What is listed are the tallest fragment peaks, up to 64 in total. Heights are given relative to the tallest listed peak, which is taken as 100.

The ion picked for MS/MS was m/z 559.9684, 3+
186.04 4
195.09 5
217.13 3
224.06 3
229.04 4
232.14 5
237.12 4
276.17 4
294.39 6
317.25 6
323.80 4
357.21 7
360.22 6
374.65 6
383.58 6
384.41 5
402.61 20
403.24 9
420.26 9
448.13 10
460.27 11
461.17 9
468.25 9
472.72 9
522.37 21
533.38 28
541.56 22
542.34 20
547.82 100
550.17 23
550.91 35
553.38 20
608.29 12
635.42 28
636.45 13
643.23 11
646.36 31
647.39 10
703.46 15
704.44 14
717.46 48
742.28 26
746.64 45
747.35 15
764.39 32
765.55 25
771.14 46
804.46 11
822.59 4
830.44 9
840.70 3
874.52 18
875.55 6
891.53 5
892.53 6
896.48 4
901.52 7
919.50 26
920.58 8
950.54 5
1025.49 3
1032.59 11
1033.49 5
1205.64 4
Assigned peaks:
ion	m/z
y2	232.14
y3	360.22
y4++	237.12
y6	703.46
y7	804.46
y7++	402.61
y8	919.50
y8++	460.27
y9	1032.59
y13++	742.28
y14++	771.14
b2	195.09
b4	420.26
b5	533.38
b6	646.36
b6++	323.80
b8	874.52
b11	1205.64
y8-H2O	901.52
b6 isotope	647.39
b8 isotope	875.55
y8 isotope	920.58
y9 isotope	1033.49
Assignment: HGPQILIDTDDLKGR [firm]
Molecular formula: C72H120N22O24
Bond coverage: 11 of 14
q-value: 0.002
From protein: Uncharacterized protein SAV1875 (SAV1875, P0A0K0)
Residues: 106-120

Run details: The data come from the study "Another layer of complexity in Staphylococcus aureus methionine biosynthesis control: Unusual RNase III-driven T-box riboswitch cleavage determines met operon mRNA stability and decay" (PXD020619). Taxon: Staphylococcus aureus subsp. aureus str. Newman. Sample conditions: strain: Newman; material: cells; medium: chemically defined medium without methionine; treatment: methionine addition after methionine deprivation; dose: 10 mM methionine. Digested with trypsin. Fragments were measured at unit resolution, so match them within 0.5 m/z.